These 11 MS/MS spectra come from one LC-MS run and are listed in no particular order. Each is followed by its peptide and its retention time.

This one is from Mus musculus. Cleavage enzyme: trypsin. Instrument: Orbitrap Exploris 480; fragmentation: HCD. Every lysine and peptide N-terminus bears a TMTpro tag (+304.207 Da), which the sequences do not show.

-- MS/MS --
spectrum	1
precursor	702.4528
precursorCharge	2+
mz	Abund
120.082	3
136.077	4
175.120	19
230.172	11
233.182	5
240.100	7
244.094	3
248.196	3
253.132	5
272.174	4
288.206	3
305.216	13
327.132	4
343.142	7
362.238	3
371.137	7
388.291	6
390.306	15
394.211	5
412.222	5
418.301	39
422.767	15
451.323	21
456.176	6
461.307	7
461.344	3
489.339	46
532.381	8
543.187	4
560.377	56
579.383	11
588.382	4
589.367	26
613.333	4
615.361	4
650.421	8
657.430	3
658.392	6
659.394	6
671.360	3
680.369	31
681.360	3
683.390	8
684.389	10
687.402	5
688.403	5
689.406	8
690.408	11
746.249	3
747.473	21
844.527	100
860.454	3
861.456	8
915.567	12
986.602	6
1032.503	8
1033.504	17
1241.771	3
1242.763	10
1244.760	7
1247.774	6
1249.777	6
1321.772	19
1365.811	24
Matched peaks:
- y1, 451.323
- y2, 579.383
- y3, 650.421
- y4, 747.473
- y5, 844.527
- y5++, 422.767
- y6, 915.567
- y7, 986.602
- b1, 418.301
- b2, 489.339
- b3, 560.377
- b4, 657.430
- a1, 390.306
- a2, 461.344
- a3, 532.381
- int PPAQ, 394.211
- intact tag, 305.216
Sequence: LAAPPAQK
Match probability: 99%
Next best: nothing close
RT (min): 76.2

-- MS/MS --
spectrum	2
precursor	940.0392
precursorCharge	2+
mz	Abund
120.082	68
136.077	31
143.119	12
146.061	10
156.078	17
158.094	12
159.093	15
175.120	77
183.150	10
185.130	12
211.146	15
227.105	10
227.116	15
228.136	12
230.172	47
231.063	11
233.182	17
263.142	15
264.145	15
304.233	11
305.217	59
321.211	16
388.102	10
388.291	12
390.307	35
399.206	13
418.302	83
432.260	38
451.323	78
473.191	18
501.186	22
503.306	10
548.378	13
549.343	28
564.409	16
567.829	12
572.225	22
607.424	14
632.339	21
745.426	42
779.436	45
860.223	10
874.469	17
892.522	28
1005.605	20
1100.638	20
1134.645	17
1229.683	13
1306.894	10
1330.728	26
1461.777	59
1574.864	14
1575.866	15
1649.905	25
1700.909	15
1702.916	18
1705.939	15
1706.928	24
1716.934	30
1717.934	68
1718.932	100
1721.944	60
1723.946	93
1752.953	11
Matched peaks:
- y1, 175.120
- y4, 432.260
- y6, 632.339
- y7, 745.426
- y8, 874.469
- y10, 1100.638
- y11, 1229.683
- y12, 1330.728
- y13, 1461.777
- b1, 418.302
- b2, 549.343
- b4, 779.436
- b5, 892.522
- b6, 1005.605
- b7, 1134.645
- y1-NH3, 158.094
- a1, 390.307
- intact tag, 305.217
Sequence: LMTEIIELAESGIR
Match probability: 99%
Next best: nothing close
RT (min): 92.0

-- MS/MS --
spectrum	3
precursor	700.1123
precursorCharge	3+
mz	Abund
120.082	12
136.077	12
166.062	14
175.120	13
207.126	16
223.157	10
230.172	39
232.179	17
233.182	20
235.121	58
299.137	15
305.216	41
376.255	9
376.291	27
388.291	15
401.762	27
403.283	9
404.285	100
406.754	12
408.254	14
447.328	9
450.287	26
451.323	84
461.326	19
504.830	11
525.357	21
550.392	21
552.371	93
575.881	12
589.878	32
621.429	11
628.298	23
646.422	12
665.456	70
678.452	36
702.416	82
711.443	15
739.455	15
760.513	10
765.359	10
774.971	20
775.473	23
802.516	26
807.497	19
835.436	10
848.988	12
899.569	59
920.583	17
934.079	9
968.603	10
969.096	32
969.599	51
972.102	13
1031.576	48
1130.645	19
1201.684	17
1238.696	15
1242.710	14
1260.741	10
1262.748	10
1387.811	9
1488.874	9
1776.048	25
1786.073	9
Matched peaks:
- y1, 451.323
- y2, 550.392
- y3, 621.429
- y4, 678.452
- y5, 807.497
- y6, 920.583
- b1, 376.255
- b3++, 461.326
- b4++, 525.357
- b5++, 589.878
- b6++, 646.422
- b8++, 739.455
- b9++, 774.971
- intact tag, 305.216
- b9++ 13C, 775.473
Sequence: AKLQELEGAVK
Match probability: 99%
Next best: nothing close
RT (min): 90.5

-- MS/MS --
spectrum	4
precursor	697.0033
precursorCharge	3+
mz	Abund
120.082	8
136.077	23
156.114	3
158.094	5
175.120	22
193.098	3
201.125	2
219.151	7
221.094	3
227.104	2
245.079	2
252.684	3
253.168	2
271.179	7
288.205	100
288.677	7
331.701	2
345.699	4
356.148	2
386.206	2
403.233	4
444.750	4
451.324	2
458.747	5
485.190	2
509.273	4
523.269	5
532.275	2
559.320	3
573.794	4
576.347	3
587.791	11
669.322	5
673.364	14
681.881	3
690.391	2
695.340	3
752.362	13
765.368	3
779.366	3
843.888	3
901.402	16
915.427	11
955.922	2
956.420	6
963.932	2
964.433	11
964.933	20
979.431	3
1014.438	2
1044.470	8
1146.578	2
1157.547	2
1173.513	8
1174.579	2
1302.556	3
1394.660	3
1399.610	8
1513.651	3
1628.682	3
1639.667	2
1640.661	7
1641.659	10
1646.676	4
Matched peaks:
- y1, 175.120
- y2, 288.205
- y3, 403.233
- y4, 532.275
- y5, 695.340
- y6, 752.362
- y7, 915.427
- y8, 1044.470
- y9, 1173.513
- y10, 1302.556
- y11, 1399.610
- y12, 1513.651
- y13, 1628.682
- b2, 576.347
- b2++, 288.677
- b3, 690.391
- b3++, 345.699
- b5++, 458.747
- b6++, 523.269
- b7, 1174.579
- b7++, 587.791
- b8++, 669.322
- b9, 1394.660
- b10++, 779.366
- b11++, 843.888
- b12++, 901.402
- y1-NH3, 158.094
- y2-NH3, 271.179
- y3-NH3, 386.206
- b2-NH3, 559.320
- b3-NH3, 673.364
- b7-NH3, 1157.547
- a7, 1146.578
- int YG-CO, 193.098
- int YG, 221.094
- int PE, 227.104
- int ED, 245.079
- int PEE, 356.148
- int PEEE, 485.190
- Imm-Y, 136.077
Sequence: RDNPEEEYGYEDLR
Match probability: 99%
Next best: nothing close
RT (min): 77.9

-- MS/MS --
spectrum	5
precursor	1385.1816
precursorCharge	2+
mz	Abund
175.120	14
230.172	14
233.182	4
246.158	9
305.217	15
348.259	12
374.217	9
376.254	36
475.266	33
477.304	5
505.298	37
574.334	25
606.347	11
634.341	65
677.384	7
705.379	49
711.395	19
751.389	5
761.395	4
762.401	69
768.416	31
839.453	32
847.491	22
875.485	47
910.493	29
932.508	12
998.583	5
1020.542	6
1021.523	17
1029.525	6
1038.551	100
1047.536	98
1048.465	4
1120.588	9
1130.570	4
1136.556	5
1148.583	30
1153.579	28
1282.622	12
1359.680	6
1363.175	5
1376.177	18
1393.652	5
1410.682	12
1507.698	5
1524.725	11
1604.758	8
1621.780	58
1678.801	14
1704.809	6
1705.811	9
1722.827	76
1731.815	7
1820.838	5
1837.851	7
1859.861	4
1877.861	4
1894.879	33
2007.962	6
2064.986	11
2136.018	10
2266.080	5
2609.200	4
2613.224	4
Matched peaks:
- y1, 175.120
- y2, 246.158
- y3, 374.217
- y4, 475.266
- y5, 574.334
- y6, 711.395
- y7, 768.416
- y8, 839.453
- y9, 910.493
- y10, 1038.551
- y11, 1153.579
- y12, 1282.622
- y13, 1410.682
- y14, 1524.725
- y15, 1621.780
- y16, 1722.827
- y17, 1837.851
- y18, 1894.879
- y19, 2007.962
- y20, 2064.986
- y21, 2136.018
- b1, 376.254
- b2, 505.298
- b3, 634.341
- b4, 705.379
- b5, 762.401
- b6, 875.485
- b7, 932.508
- b8, 1047.536
- b9, 1148.583
- b11, 1359.680
- b14, 1731.815
- b15, 1859.861
- y7-NH3, 751.389
- y10-H2O, 1020.542
- y10-NH3, 1021.523
- y11-NH3, 1136.556
- y13-NH3, 1393.652
- y14-NH3, 1507.698
- y15-NH3, 1604.758
- y16-H2O, 1704.809
- y16-NH3, 1705.811
- y17-NH3, 1820.838
- y18-NH3, 1877.861
- b8-H2O, 1029.525
- b9-H2O, 1130.570
- a1, 348.259
- a2, 477.304
- a3, 606.347
- a4, 677.384
- a6, 847.491
- a9, 1120.588
- precursor-H2O++, 1376.177
- intact tag, 305.217
Sequence: AEEAGIGDTPNQEDQAAGHVTQAR
Match probability: 99%
Next best: nothing close
RT (min): 73.5

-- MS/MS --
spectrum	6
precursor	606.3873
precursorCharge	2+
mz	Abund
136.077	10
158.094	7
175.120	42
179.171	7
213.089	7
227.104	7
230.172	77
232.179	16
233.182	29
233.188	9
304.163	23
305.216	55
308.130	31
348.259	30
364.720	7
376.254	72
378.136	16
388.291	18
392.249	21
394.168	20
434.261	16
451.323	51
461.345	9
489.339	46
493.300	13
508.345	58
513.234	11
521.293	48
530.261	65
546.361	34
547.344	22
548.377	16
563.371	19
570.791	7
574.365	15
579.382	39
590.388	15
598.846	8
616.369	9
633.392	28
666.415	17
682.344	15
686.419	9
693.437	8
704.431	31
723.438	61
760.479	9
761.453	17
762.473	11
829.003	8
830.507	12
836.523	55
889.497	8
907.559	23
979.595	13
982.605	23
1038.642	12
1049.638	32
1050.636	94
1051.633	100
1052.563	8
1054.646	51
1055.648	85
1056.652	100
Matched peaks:
- y1, 451.323
- y2, 508.345
- y3, 579.382
- y4, 666.415
- y5, 723.438
- y6, 836.523
- b1, 376.254
- b2, 489.339
- b3, 546.361
- b4, 633.392
- b5, 704.431
- b6, 761.453
- b5-H2O, 686.419
- a1, 348.259
- a2, 461.345
- intact tag, 305.216
Sequence: ALGSAGK
Match probability: 99%
Next best: nothing close
RT (min): 50.2

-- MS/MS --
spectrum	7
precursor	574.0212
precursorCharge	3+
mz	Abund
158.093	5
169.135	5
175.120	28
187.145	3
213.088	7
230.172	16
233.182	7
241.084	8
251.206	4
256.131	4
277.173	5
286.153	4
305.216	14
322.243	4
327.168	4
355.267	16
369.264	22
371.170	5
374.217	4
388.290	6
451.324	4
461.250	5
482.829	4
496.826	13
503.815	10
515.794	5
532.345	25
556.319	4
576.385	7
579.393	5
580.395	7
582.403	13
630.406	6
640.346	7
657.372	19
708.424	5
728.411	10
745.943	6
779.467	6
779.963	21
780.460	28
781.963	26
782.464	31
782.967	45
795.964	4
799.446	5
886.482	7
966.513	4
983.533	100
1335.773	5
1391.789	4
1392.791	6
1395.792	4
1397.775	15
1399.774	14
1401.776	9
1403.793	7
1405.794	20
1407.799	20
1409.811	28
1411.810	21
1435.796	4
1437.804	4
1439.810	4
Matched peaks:
- y1, 175.120
- y3, 374.217
- y4, 461.250
- y6, 657.372
- y7, 728.411
- y8, 799.446
- y9, 886.482
- y10, 983.533
- b1++, 369.264
- b4++, 496.826
- b5++, 532.345
- b7++, 630.406
- y1-NH3, 158.093
- y2-NH3, 286.153
- y6-NH3, 640.346
- y10-NH3, 966.513
- int PSA, 256.131
- int PSAA, 327.168
- intact tag, 305.216
Sequence: KPSAAPVSAQR
Match probability: 99%
Next best: nothing close
RT (min): 39.7

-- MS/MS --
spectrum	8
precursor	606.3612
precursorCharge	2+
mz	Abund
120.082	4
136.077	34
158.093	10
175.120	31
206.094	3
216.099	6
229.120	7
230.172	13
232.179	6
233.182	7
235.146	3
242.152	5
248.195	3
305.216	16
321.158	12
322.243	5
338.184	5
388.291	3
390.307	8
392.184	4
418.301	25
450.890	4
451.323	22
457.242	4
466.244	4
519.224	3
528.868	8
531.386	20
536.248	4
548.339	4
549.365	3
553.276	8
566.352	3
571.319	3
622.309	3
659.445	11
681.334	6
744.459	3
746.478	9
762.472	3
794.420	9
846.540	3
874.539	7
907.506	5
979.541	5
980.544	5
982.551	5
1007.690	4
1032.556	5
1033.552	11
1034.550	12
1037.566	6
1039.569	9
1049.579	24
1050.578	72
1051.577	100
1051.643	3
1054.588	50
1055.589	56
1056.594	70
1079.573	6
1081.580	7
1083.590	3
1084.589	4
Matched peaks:
- y1, 175.120
- y2, 338.184
- y3, 466.244
- y4, 553.276
- y5, 681.334
- y6, 794.420
- b1, 418.301
- b2, 531.386
- b3, 659.445
- b4, 746.478
- b5, 874.539
- y1-NH3, 158.093
- y2-NH3, 321.158
- y4-NH3, 536.248
- a1, 390.307
- a5, 846.540
- int LQSQ, 457.242
- Imm-Y, 136.077
- intact tag, 305.216
Sequence: LLQSQYR
Match probability: 99%
Next best: nothing close
RT (min): 68.8

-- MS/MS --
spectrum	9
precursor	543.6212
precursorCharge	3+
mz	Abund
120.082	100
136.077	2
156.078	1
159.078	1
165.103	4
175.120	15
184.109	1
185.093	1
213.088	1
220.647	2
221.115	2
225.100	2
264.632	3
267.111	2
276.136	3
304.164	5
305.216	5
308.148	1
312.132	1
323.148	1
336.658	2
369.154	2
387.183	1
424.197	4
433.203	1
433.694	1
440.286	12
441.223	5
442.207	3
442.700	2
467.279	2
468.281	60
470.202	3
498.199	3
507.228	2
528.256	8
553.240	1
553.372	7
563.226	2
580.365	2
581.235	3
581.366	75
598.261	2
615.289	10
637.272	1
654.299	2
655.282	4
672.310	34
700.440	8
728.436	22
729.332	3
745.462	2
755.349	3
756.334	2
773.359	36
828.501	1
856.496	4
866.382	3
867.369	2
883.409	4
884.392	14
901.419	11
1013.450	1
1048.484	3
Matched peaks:
- y1, 175.120
- y2, 304.164
- y3, 441.223
- y3++, 221.115
- y4, 528.256
- y4++, 264.632
- y5, 615.289
- y5++, 308.148
- y6, 672.310
- y6++, 336.658
- y7, 773.359
- y7++, 387.183
- y8, 901.419
- y9, 1048.484
- b1, 468.281
- b2, 581.366
- b3, 728.436
- b4, 856.496
- y3-NH3, 424.197
- y5-NH3, 598.261
- y6-H2O, 654.299
- y6-NH3, 655.282
- y7-H2O, 755.349
- y7-NH3, 756.334
- y8-H2O, 883.409
- y8-NH3, 884.392
- y8-H2O++, 442.207
- y8-NH3++, 442.700
- a1, 440.286
- a2, 553.372
- a3, 700.440
- a4, 828.501
- int TG, 159.078
- int SH, 225.100
- int HE, 267.111
- int FQ, 276.136
- int SSH, 312.132
- int GSSH, 369.154
- Imm-F, 120.082
- Imm-Y, 136.077
- intact tag, 305.216
Sequence: YLFQTGSSHER
Match probability: 99%
Next best: nothing close
RT (min): 60.0

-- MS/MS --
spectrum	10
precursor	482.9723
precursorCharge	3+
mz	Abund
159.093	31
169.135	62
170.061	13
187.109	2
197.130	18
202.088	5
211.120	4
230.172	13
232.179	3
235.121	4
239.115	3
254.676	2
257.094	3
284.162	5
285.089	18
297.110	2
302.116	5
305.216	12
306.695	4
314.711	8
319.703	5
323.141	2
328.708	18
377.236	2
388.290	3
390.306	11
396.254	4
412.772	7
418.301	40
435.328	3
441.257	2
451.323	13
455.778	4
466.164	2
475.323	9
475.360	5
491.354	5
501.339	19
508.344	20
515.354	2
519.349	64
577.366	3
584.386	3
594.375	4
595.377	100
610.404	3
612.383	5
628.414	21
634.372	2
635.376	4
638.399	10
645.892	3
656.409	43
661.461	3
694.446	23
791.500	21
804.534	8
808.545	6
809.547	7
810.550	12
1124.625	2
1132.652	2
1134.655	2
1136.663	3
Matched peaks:
- y1, 451.323
- y2, 508.344
- y2++, 254.676
- y3, 595.377
- y4, 694.446
- y5, 791.500
- y5++, 396.254
- b1, 418.301
- b2, 519.349
- b3, 656.409
- b3++, 328.708
- b4++, 377.236
- y3-H2O, 577.366
- y6-H2O++, 455.778
- b2-H2O, 501.339
- b3-H2O, 638.399
- b3-H2O++, 319.703
- a1, 390.306
- a2, 491.354
- a3, 628.414
- int PV-CO, 169.135
- int VS, 187.109
- int PV, 197.130
- int TH-CO, 211.120
- int HP, 235.121
- int TH, 239.115
- int PVS, 284.162
- intact tag, 305.216
Sequence: ITHPVSGK
Match probability: 99%
Next best: nothing close
RT (min): 42.9

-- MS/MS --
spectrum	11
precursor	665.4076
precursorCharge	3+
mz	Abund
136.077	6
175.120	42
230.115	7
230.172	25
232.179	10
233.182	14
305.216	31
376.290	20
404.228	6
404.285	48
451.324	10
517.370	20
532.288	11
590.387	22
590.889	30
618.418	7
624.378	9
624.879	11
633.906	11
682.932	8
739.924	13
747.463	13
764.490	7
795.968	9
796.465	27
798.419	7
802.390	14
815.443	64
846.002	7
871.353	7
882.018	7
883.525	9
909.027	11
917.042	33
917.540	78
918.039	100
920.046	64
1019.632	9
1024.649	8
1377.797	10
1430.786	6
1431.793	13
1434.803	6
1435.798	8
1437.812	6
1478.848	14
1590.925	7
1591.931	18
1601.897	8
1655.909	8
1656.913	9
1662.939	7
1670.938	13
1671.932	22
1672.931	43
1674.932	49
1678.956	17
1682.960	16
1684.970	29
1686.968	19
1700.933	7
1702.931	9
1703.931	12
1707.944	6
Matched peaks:
- y1, 175.120
- y3, 404.228
- y4, 532.288
- y7, 815.443
- y8++, 624.378
- y11, 1590.925
- y11++, 795.968
- b1, 404.285
- b2, 517.370
- b3, 618.418
- b4, 747.463
- b5++, 590.387
- y7-NH3, 798.419
- a1, 376.290
- intact tag, 305.216
- b5++ 13C, 590.889
- y8++ 13C, 624.879
Sequence: VITEKPSVQTQR
Match probability: 99%
Next best: nothing close
RT (min): 79.2